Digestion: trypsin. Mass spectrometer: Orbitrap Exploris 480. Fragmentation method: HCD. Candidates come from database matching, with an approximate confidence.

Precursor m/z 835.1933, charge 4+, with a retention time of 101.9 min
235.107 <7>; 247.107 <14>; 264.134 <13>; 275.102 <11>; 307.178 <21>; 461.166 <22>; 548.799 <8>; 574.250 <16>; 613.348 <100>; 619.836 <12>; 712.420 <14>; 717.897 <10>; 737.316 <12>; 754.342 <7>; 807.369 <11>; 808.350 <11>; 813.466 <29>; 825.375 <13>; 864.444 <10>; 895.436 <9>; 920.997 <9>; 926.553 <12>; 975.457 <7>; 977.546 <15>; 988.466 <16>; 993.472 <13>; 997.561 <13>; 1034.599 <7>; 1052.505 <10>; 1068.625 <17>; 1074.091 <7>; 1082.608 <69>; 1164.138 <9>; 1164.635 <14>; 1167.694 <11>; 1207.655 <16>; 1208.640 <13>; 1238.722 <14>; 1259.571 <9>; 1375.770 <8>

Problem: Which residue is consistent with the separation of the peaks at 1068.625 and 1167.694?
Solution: The spacing of 99.069 matches valine (V), whose residue mass is 99.068.

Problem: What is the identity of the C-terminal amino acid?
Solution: Arginine, symbol R.

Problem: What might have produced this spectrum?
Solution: QYEGLYAVSYPILDVNHHAVAALTVPMLPR
Conf.: very strong

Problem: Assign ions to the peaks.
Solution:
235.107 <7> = internal YA; 247.107 <14> = ?; 264.134 <13> = a2; 275.102 <11> = b2-17; 307.178 <21> = y5^2+; 461.166 <22> = b4-17; 548.799 <8> = ?; 574.250 <16> = b5-17; 613.348 <100> = y5; 619.836 <12> = ?; 712.420 <14> = y6; 717.897 <10> = ?; 737.316 <12> = b6-17; 754.342 <7> = b6; 807.369 <11> = b7-18; 808.350 <11> = b7-17; 813.466 <29> = y7; 825.375 <13> = b7; 864.444 <10> = ?; 895.436 <9> = ?; 920.997 <9> = y17^2+; 926.553 <12> = y8; 975.457 <7> = ?; 977.546 <15> = y18^2+; 988.466 <16> = ?; 993.472 <13> = b9-18; 997.561 <13> = ?; 1034.599 <7> = ?; 1052.505 <10> = ?; 1068.625 <17> = y10; 1074.091 <7> = y20-17^2+; 1082.608 <69> = y20^2+; 1164.138 <9> = y21^2+; 1164.635 <14> = y21^2+ isotope; 1167.694 <11> = y11; 1207.655 <16> = y22^2+; 1208.640 <13> = ?; 1238.722 <14> = y12; 1259.571 <9> = ?; 1375.770 <8> = ?

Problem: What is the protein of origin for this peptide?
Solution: Regulatory protein, IclR (Pden_0188, A1AYG0), residues 214 to 243.

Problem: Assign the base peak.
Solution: What appears at m/z 613.348 is y5, namely the last 5 residues (PMLPR), charge 1+.